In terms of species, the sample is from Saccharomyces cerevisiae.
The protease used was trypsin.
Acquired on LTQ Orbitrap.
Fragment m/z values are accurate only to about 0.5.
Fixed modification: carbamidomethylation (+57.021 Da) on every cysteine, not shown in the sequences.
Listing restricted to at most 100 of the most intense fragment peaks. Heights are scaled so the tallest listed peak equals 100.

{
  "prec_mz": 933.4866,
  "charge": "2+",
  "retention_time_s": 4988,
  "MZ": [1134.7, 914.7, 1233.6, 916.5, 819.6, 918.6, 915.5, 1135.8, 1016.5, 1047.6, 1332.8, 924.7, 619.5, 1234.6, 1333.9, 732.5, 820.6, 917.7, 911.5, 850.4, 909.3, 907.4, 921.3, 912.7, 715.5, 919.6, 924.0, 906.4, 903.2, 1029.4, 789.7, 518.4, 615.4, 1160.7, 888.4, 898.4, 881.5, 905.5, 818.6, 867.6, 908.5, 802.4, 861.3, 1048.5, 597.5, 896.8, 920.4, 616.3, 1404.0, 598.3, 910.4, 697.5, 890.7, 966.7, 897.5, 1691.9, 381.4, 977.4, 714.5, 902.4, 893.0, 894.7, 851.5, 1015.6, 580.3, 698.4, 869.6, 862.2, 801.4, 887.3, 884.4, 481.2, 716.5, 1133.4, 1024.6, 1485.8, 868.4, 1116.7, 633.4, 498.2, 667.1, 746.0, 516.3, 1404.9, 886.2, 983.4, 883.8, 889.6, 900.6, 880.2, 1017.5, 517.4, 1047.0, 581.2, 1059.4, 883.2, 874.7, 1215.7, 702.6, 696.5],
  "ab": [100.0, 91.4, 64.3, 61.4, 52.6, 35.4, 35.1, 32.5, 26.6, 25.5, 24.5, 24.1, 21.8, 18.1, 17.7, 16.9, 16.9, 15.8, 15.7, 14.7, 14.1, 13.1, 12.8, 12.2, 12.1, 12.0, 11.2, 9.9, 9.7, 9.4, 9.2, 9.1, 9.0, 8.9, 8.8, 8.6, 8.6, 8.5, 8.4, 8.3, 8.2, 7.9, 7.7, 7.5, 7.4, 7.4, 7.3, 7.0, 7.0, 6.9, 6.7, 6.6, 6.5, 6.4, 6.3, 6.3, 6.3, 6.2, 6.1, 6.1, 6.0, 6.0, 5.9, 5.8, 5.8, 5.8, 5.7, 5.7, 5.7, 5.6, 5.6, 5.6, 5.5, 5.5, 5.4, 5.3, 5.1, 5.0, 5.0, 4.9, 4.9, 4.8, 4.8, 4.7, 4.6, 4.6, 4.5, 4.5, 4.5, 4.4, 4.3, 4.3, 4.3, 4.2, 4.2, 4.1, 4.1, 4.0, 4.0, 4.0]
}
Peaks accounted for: 381.4 y3, 518.4 y4, 619.5 y5, 819.6 y7, 1134.7 y10, 1332.8 y12, 667.1 y12²⁺, 1404.0 y13, 702.6 y13²⁺, 746.0 y14²⁺, 789.7 y15²⁺, 1691.9 y16, 633.4 b7, 1485.8 b15, 1215.7 y11-H2O, 516.3 b6-H2O, 615.4 b7-H2O, 714.5 b8-H2O, 801.4 b9-H2O, 715.5 y6-NH3 or b8-NH3, 732.5 b8 or y6, 1047.6 b11 or y9, 924.7 precursor-H2O²⁺, 820.6 y7 M+1, 1135.8 y10 M+1, 1333.9 y12 M+1, 1404.9 y13 M+1
First choice: SSNSSAVVSIDSITHSLR(+6)
Match confidence: secure
Competing matches: n/a
Mods: a heavy SILAC label on R18; Calculated mass: 1864.9586 Da; Intensity explained: 35%; Bond coverage: 11 of 17; Taxon: Saccharomyces cerevisiae; Neutral mass: 1864.959 Da